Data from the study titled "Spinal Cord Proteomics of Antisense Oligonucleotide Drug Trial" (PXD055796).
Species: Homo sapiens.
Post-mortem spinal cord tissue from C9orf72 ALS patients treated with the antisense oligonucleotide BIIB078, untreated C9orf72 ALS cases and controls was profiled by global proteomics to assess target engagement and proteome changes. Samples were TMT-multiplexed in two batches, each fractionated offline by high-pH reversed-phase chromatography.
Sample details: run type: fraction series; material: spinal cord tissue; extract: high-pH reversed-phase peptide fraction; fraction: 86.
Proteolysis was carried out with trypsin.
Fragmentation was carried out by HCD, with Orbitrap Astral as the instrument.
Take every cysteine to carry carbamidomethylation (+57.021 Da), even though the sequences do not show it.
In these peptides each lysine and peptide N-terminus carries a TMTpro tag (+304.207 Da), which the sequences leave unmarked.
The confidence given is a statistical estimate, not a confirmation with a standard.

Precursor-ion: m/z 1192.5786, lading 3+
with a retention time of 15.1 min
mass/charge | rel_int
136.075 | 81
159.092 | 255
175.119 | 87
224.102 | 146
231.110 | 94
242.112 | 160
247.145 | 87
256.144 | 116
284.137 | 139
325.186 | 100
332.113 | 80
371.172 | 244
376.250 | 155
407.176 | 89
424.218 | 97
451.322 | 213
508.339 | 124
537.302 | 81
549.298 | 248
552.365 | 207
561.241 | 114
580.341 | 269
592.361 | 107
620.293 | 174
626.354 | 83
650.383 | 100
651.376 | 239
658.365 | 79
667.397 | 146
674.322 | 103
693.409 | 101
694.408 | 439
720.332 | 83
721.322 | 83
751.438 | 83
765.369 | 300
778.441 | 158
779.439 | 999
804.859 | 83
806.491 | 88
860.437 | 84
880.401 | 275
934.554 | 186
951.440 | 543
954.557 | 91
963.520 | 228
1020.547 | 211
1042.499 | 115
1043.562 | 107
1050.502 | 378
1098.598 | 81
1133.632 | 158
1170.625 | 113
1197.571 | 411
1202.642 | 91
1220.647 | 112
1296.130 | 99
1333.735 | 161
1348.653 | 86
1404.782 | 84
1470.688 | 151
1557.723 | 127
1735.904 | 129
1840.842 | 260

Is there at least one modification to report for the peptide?
No reportable modification.

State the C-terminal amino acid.
Residue: arginine (R).

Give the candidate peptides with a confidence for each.
AGFAQPSGLSLASEDPWSCLFVADSESSTVR
Posterior probability: 0.99

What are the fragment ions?
* 175.119 = y1
* 549.298 = y5
* 765.369 = y7
* 880.401 = y8
* 951.440 = y9
* 1050.502 = y10
* 1197.571 = y11
* 1470.688 = y13
* 1557.723 = y14
* 1840.842 = y16
* 376.250 = b1
* 580.341 = b3
* 651.376 = b4
* 779.439 = b5
* 963.520 = b7
* 1020.547 = b8
* 1133.632 = b9
* 1220.647 = b10
* 1333.735 = b11
* 1404.782 = b12
* 1735.904 = b15
* 1202.642 = b10-H2O
* 751.438 = a5
* 224.102 = internal PSG-H2O
* 242.112 = internal PSG
* 247.145 = internal FV
* 256.144 = internal PW-CO
* 284.137 = internal PW
* 371.172 = internal PWS
* 159.092 = imm W
Further peaks fit a co-eluting peptide: SSLTIQFVEGQFVDSYDPTIENTFTK [z=3] - y1 451.322, y2 552.365, b3 592.361, b4 693.409, b5 806.491, b6 934.554, y6 1043.562